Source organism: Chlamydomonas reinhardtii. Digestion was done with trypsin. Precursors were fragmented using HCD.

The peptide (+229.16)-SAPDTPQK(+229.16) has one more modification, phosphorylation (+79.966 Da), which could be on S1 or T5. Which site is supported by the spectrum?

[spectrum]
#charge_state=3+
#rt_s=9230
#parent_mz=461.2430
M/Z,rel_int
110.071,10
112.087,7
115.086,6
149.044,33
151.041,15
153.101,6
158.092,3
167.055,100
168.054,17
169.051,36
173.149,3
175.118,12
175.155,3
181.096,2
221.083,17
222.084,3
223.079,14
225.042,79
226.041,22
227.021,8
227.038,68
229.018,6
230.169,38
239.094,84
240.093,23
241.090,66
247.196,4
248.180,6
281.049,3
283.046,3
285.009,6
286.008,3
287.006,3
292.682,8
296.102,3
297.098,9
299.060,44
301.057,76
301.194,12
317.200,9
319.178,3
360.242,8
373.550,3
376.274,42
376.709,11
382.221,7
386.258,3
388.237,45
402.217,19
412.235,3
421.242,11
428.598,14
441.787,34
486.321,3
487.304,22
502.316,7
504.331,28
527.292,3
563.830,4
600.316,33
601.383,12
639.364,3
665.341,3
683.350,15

T5 accounts for b1 at 317.200, b2 at 388.237 and b4 at 600.316, which S1 cannot do. T5 is the site: (+229.16)-SAPDT(+79.97)PQK(+229.16).

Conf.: 99%
Peak identities: 230.169 = whole tag, 292.682 = y3-NH3(2+), 301.194 = y3(2+), 317.200 = b1, 360.242 = a2, 376.274 = y1, 388.237 = b2, 486.321 = y2-H2O, 487.304 = y2-NH3, 504.331 = y2, 600.316 = b4, 601.383 = y3, 683.350 = b5-H3PO4